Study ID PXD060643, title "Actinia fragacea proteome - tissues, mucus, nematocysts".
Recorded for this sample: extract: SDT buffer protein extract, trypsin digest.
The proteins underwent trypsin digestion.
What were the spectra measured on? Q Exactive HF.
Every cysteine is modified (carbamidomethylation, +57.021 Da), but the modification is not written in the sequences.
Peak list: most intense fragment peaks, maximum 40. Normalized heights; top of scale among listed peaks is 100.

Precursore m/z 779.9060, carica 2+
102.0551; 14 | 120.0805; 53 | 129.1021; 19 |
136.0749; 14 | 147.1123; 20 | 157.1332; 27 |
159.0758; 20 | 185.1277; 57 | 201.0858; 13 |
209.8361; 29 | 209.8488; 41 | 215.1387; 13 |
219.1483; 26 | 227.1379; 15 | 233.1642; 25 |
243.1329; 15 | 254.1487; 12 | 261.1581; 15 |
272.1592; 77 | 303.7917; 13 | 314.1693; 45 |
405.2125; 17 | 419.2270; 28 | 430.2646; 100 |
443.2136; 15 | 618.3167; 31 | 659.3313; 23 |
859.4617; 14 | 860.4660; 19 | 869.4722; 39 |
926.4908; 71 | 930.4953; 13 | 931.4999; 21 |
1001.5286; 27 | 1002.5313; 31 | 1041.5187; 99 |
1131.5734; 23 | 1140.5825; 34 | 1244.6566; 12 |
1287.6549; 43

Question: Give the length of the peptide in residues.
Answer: The peptide is 15 residues long.

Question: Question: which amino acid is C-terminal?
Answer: The residue is lysine (K).

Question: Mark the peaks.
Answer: immonium F 120.08, y1-H2O+ 129.10, y1+ 147.11, b2+ 159.08, int(IF-CO) 233.16, b3-H2O+ 254.15, int(IF) 261.16, b3+ 272.16, b4+ 419.23, y4+ 430.26, y6+ 659.33, y8+ 869.47, y9+ 926.49, y10+ 1041.52, y11+ 1140.58, y12+ 1287.65

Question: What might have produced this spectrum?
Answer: SAIFVDGPINDPSVK (0.99)
Likely co-fragmented peptide: IAELEAALQSAQNAK/2 at m/z 778.92, with b2+ 185.13, b3+ 314.17, y6+ 618.32, y8+ 859.46, y9+ 930.50, y10+ 1001.53